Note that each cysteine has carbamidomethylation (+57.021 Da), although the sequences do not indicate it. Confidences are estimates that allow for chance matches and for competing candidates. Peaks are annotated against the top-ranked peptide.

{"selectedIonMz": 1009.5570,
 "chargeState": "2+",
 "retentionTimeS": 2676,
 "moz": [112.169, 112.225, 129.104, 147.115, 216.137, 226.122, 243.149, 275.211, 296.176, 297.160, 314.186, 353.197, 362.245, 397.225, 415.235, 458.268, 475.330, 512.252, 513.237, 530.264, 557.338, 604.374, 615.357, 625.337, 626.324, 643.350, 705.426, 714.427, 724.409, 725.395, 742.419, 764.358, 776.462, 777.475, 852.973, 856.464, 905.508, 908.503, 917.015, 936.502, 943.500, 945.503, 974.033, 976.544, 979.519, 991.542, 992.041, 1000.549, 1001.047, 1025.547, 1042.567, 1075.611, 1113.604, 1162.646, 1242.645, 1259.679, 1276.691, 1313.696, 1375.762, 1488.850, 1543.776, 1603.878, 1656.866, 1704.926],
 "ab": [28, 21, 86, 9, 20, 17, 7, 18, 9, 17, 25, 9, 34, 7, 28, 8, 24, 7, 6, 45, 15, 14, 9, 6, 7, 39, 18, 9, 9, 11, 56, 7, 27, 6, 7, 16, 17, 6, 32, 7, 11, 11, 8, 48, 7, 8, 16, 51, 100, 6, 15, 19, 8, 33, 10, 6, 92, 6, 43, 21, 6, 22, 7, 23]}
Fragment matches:
147.115,y1
275.211,y2
362.245,y3
475.330,y4
604.374,y5
705.426,y6
776.462,y7
905.508,y8
976.544,y9
1075.611,y10
1162.646,y11
1276.691,y12
1375.762,y13
1488.850,y14
1603.878,y15
1704.926,y16
852.973,y16^2
917.015,y17^2
974.033,y18^2
314.186,b3
415.235,b4
530.264,b5
643.350,b6
742.419,b7
856.464,b8
943.500,b9
1042.567,b10
1113.604,b11
1242.645,b12
1313.696,b13
1543.776,b15
1656.866,b16
936.502,b18^2
129.104,y1-H2O
908.503,y17-NH3^2
296.176,b3-H2O
297.160,b3-NH3
397.225,b4-H2O
512.252,b5-H2O
513.237,b5-NH3
625.337,b6-H2O
626.324,b6-NH3
724.409,b7-H2O
725.395,b7-NH3
1025.547,b10-NH3
615.357,a6
714.427,a7
1000.549,prec-H2O^2
1001.047,prec-NH3^2
216.137,internal-SK
243.149,internal-NK
458.268,internal-KTDL
Peptide candidates:
1. ANKTDLVNSVAEATELSKK	0.99
Theoretical neutral mass: 2017.0691 Da
Precursor error: +15.0 ppm
Share of listed intensity explained: 88%
Protein: HU family DNA-binding protein (hbs, A0A1D2JWY2)
Protein positions: 2-20
Neutral mass: 2017.099 Da
Stretches of unproven order: none

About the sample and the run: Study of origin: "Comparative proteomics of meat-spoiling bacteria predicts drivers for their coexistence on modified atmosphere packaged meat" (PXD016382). Experimental condition: material: bacterial cells; medium: meat simulation medium; time: exponential growth phase. The proteins were cleaved with trypsin. Instrument: Q Exactive HF-X; fragmentation: HCD.